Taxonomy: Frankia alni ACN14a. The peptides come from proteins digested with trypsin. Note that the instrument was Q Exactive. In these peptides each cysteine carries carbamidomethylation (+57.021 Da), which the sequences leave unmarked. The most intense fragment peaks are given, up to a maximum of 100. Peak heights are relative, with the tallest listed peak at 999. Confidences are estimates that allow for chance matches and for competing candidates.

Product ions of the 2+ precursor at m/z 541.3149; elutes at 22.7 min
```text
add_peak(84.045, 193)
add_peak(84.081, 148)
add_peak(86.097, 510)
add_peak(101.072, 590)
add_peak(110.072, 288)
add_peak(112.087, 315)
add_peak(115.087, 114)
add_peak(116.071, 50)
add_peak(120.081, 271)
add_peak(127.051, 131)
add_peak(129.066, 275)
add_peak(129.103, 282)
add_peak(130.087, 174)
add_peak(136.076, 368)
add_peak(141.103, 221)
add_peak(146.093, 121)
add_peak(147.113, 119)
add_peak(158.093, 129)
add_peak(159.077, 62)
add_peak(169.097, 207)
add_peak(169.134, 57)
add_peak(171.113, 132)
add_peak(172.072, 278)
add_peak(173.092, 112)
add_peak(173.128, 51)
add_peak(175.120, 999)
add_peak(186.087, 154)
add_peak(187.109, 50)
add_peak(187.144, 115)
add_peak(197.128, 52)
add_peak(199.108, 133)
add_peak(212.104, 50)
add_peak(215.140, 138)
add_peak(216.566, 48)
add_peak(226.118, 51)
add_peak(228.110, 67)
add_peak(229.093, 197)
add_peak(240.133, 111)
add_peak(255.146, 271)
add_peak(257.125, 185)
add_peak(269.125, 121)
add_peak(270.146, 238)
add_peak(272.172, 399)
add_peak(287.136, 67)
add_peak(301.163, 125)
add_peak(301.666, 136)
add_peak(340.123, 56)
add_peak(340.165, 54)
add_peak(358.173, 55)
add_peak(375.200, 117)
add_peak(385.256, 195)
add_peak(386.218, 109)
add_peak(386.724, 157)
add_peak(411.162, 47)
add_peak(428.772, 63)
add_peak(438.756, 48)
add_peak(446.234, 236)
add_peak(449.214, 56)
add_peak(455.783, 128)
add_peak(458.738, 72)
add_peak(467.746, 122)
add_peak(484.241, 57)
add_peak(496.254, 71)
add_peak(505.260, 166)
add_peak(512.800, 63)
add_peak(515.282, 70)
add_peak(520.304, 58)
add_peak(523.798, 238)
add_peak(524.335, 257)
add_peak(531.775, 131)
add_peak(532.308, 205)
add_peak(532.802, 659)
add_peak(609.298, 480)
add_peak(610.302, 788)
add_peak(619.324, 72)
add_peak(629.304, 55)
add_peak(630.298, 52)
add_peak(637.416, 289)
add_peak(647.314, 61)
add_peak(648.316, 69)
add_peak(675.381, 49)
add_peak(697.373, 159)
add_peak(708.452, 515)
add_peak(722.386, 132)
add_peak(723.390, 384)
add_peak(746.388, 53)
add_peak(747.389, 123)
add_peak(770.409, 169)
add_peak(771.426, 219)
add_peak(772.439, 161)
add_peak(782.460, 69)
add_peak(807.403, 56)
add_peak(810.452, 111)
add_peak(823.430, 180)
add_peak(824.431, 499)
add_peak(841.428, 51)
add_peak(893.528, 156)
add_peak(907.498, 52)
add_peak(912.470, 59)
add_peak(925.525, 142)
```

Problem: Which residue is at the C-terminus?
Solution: Arginine (R)

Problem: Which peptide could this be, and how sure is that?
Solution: GNGQAIRLPR
Chance of being right: 99%
Next best: none in contention

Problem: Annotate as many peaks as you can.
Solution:
y1	175.120
precursor-NH3^2	532.802
immonium Q	101.072
y6-NH3	708.452
immonium L/I	86.097
y2	272.172
immonium R-NH3	112.087
y5-NH3	637.416
b2	172.072
y2-NH3	255.146
y4-NH3	524.335
precursor-H2O^2	532.308
b3	229.093
y3	385.256
immonium Q-NH3	84.045
b7	697.373
y8-NH3	893.528
y1-NH3	158.093
y8^2	455.783
b8	810.452
a8	782.460
y9^2	512.800
b4-NH3	340.123
b5-NH3	411.162
Likely co-fragmented peptide: AGQTLYAAER (2+), giving b2 129.066, b3 257.125, b4 358.173, y3 375.200, y4 446.234, y5 609.298, y6 722.386, y7 823.430